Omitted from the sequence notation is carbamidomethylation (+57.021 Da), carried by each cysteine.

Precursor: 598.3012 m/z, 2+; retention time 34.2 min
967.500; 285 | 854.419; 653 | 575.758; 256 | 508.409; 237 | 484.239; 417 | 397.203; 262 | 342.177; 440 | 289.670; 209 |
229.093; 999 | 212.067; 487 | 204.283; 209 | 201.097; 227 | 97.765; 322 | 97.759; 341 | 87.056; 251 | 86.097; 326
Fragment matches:
- y7, 854.419
- y8 +L, 967.500
- b3 +GNG, 229.093
- b4 +L, 342.177
- b3-17, 212.067
- a3, 201.097
- L/I immonium, 86.097
- N immonium, 87.056
Top candidate: GNGLPPLDCPR
Estimated probability: 0.60

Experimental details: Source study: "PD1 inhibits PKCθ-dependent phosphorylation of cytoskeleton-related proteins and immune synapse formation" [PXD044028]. The sample originates from Homo sapiens. Conditions of this sample: material: primary CD4 T cells; extract: anti-PKCθ immunoprecipitation. Cleaved with trypsin.